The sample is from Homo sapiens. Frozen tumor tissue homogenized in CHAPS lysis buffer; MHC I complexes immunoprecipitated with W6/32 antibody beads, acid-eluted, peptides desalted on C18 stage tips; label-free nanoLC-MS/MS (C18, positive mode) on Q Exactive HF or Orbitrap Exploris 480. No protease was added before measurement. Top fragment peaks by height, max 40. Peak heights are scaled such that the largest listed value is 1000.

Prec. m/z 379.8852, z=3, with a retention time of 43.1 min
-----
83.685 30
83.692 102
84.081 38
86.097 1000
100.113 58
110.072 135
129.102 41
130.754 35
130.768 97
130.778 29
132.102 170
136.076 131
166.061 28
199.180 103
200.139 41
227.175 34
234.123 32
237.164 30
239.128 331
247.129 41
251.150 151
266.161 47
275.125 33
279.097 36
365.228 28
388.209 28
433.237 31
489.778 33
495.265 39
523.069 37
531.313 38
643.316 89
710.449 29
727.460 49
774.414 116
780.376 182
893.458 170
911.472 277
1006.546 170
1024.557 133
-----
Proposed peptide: ILHHKVYDL
Reliability: 99%
Alternative assignments: -
Theoretical neutral mass: 1136.6342 Da; Matched intensity: 69%; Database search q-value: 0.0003; From protein: Cytochrome b5 (CYB5A, P00167); Position in protein: 29-37
Peak assignments: 84.081 imm. K-17, 86.097 imm. L/I, 110.072 imm. H, 132.102 y1, 136.076 imm. Y, 199.180 a2, 227.175 b2, 247.129 y2, 251.150 b4^2, 266.161 HK internal, 275.125 HH internal, 279.097 YD internal, 365.228 HKV internal, 388.209 LHH internal, 495.265 b8-17^2, 710.449 b6-18, 774.414 y6, 893.458 y7-18, 911.472 y7, 1006.546 b8, 1024.557 y8